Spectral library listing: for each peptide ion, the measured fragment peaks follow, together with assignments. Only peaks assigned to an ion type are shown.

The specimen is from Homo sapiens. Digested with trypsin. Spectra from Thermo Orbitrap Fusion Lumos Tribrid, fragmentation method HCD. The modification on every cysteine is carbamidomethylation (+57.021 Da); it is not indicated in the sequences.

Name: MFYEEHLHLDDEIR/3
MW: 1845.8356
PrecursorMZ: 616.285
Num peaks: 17
104.052 28 imm. M
110.071 54 imm. H
120.081 63 imm. F
136.075 56 imm. Y
175.118 35 y1
251.121 84 a2
279.116 13 b2
288.202 40 y2
417.248 23 y3
532.271 30 y4
559.215 18 int(YEEH)
574.294 13 y9(2+)
647.305 21 y5
760.383 35 y6
784.865 28 y12(2+)
897.441 100 y7
1010.526 37 y8
Confidence in the match: firm

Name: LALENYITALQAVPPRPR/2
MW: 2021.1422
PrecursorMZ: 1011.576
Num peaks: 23
136.075 20 imm. Y
157.133 17 a2
175.119 25 y1
185.128 29 b2
215.139 12 int(IT)
272.171 29 y2
357.176 14 int(LEN)
391.198 14 int(NYI)
524.270 17 b5-NH3
525.323 12 y4
605.349 100 y5-NH3
622.376 89 y5
721.440 16 y6
792.482 18 y7
798.448 34 y14(2+)
920.538 25 y8
1003.064 20 parent-NH3(2+)
1016.599 21 y9-NH3
1087.637 17 y10-NH3
1104.658 22 y10
1188.681 35 y11-NH3
1205.707 45 y11
1301.770 26 y12-NH3
Confidence in the match: firm

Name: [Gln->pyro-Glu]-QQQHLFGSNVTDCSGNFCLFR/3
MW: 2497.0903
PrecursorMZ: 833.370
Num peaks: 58
110.071 16 imm. H
120.080 16 imm. F
133.042 16 imm. C(cam)
158.091 4 y1-NH3
175.118 33 y1
202.081 5 int(SN)
217.081 7 int(TD)
240.097 6 b2
241.092 5 int(GSN-H2O)
246.126 5 int(CL-CO)
248.069 5 int(CS)
251.149 5 int(HL)
259.103 7 int(GSN)
274.119 5 int(CL)
276.063 5 int(DC)
305.159 6 y2-NH3
308.104 4 int(FC)
319.139 5 int(GNF)
322.186 27 y2
368.155 6 b3
406.171 7 int(FGSN)
418.243 4 y3-NH3
435.270 22 y3
477.219 40 a4
488.191 4 b4-NH3
505.214 97 b4
561.770 11 b10(2+)
578.275 6 y4-NH3
590.303 32 a5
595.299 38 y4
603.782 5 b11-NH3(2+)
612.293 8 b11(2+)
618.298 100 b5
737.369 10 a6
742.370 31 y5
765.366 69 b6
822.387 39 b7
839.388 6 y6-NH3
856.412 18 y6
891.409 25 b8-H2O
896.406 9 y7-NH3
909.423 17 b8
913.432 68 y7
983.439 7 y8-NH3
995.469 5 a9
1000.464 67 y8
1005.451 21 b9-H2O
1023.462 86 b9
1094.529 6 a10
1122.532 21 b10
1143.471 6 y9-NH3
1160.495 48 y9
1205.567 5 b11-H2O
1258.490 7 y10-NH3
1275.521 37 y10
1338.595 8 b12
1359.541 4 y11-NH3
1376.565 31 y11
Confidence in the match: firm